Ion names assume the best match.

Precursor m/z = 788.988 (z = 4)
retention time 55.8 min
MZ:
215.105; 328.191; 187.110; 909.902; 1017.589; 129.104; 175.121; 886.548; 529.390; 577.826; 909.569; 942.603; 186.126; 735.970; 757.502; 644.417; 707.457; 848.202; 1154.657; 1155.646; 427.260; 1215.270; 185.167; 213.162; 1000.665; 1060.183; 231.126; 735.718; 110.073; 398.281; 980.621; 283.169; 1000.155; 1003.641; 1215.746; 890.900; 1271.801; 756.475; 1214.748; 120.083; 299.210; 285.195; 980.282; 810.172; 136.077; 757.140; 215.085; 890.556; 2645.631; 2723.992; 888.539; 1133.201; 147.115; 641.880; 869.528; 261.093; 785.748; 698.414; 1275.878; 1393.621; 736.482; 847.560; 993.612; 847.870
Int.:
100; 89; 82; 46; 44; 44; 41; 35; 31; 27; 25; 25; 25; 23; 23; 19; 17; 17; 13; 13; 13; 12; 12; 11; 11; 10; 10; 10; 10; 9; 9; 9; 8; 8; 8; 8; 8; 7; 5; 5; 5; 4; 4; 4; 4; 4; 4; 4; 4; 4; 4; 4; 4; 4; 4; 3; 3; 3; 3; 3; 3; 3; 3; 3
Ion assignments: [(175.121, "y1"), (529.390, "y4"), (644.417, "y5"), (757.502, "y6"), (886.548, "y7"), (1017.589, "y8"), (1154.657, "y9"), (577.826, "y9++"), (641.880, "y10++"), (698.414, "y11++"), (1133.201, "y18++"), (1214.748, "y19++"), (810.172, "y19+++"), (847.870, "y20+++"), (890.556, "y21+++"), (909.569, "y22+++"), (942.603, "y23+++"), (980.282, "y24+++"), (215.105, "b2"), (328.191, "b3"), (427.260, "b4"), (1000.155, "b17++"), (756.475, "b19+++"), (993.612, "b25+++"), (869.528, "y7-NH3"), (888.539, "y14-NH3++"), (707.457, "b7-H2O"), (1060.183, "b18-NH3++"), (187.110, "a2"), (185.167, "int VI-CO"), (186.126, "int GK"), (213.162, "int VI"), (261.093, "int ME"), (285.195, "int VGK"), (299.210, "int GKI"), (398.281, "int IVGK"), (110.073, "H immonium"), (120.083, "F immonium"), (136.077, "Y immonium"), (909.902, "y22+++ isotope"), (980.621, "y24+++ isotope"), (1000.665, "b17++ isotope")]
Plausible peptides:
1) DVIVGKIYFLLVRIKIKHMEIDIIKR 99%
Elemental formula: C149H254N38O34S
Share of listed intensity explained: 80%
Backbone bonds with an ion: 16 of 25
Protein match: Vacuolar protein sorting-associated protein 26B (VPS26B, Q4G0F5)
Observed mass: 3151.923 Da
Order taken from the database: D1-V2, F9-K15, I23-K25

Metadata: Material from Homo sapiens was analysed. Peptides were produced with trypsin as the protease. The experiment used HCD for fragmentation.